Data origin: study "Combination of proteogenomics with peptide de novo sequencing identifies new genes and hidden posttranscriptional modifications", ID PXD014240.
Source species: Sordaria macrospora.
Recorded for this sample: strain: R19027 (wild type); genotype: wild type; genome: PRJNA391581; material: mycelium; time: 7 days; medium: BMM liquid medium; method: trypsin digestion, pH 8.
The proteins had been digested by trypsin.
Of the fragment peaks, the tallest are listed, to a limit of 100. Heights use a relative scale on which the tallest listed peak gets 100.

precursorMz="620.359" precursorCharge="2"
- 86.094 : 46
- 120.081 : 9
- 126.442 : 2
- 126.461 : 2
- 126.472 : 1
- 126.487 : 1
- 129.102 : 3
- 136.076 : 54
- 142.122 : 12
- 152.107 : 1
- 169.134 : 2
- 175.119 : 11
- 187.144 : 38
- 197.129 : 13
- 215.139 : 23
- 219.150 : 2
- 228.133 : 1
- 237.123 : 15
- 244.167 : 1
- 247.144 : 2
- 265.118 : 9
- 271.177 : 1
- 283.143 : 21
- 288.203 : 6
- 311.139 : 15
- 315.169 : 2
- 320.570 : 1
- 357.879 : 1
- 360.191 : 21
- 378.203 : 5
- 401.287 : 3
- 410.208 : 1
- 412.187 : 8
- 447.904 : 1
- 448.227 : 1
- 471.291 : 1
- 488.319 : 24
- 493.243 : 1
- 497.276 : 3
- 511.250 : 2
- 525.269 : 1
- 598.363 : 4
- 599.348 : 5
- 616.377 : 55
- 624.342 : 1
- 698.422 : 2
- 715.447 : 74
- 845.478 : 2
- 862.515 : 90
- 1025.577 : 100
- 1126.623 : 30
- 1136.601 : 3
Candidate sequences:
* ITYFVQSLLR (99%)
Molecular formula: C59H94N14O15; Matched intensity: 89%; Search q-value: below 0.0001; Protein: Actin-related protein 3 (SMACR_02441, A0A8S8ZND9); Taxon: Sordaria macrospora; Specificity: one end was not made by the enzyme; Order not fixed by the main ion series: none
Annotated peaks: 120.081 -> imm. F, 136.076 -> imm. Y, 175.119 -> y1, 187.144 -> a2, 197.129 -> b2-H2O, 215.139 -> b2, 219.150 -> internal-FV-CO, 228.133 -> internal-VQ, 237.123 -> internal-TY-CO, 247.144 -> internal-FV, 265.118 -> internal-TY, 271.177 -> y2-NH3, 283.143 -> internal-YF-CO, 288.203 -> y2, 311.139 -> internal-YF, 315.169 -> internal-VQS, 360.191 -> b3-H2O, 378.203 -> b3, 401.287 -> y3, 410.208 -> internal-YFV, 412.187 -> internal-TYF, 471.291 -> y4-NH3, 488.319 -> y4, 497.276 -> a4, 525.269 -> b4, 598.363 -> y5-H2O, 599.348 -> y5-NH3, 616.377 -> y5, 624.342 -> b5, 698.422 -> y6-NH3, 715.447 -> y6, 862.515 -> y7, 1025.577 -> y8, 1126.623 -> y9